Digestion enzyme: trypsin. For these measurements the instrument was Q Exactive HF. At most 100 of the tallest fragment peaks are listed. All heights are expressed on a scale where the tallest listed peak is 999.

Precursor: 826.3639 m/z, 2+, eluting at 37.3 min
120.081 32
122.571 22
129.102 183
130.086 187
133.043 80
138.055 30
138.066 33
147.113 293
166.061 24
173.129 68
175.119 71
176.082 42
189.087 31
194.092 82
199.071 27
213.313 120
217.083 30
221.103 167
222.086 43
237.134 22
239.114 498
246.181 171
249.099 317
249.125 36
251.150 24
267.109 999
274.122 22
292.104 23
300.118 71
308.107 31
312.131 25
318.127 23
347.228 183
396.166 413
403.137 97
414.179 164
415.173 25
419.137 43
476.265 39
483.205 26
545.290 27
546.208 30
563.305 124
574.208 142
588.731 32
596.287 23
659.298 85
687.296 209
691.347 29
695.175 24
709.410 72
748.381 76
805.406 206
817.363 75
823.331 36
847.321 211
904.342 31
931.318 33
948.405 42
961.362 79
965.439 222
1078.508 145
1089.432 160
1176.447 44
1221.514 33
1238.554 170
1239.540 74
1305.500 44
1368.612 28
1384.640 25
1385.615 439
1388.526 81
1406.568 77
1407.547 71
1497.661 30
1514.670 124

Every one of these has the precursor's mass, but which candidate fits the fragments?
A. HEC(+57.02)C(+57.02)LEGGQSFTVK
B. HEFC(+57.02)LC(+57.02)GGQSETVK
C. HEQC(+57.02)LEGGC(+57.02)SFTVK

B, that is, HEFC(+57.02)LC(+57.02)GGQSETVK.

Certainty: 99%
Matched peaks: b2 (267.109); a2 (239.114); y12 (1385.615); b3-H2O (396.166); b2-H2O (249.099); y1 (147.113); y9 (965.439); b6 (847.321); b5 (687.296); y8 (805.406); y1-NH3 (130.086); y1-H2O (129.102); y3 (347.228); y2 (246.181); y11 (1238.554); b3 (414.179); b9 (1089.432); y10 (1078.508); b4 (574.208); y13 (1514.670); y5 (563.305); int(C(+57.02)GGQ) (403.137); a5 (659.298); b12-H2O (1388.526); imm. C(cam) (133.043); b8 (961.362); b12 (1406.568); y7 (748.381); precursor-H2O^2 (817.363); int(SET-H2O) (300.118); b10 (1176.447); b11 (1305.500); y9-NH3 (948.405); y4 (476.265); y11-NH3 (1221.514); imm. F (120.081); b10^2 (588.731); int(SE-CO) (189.087); int(FC(+57.02)) (308.107); b7 (904.342); y13-NH3 (1497.661); int(SE) (217.083); y12-NH3 (1368.612); y5-H2O (545.290); int(SE-H2O) (199.071); int(SET) (318.127); int(C(+57.02)L) (274.122)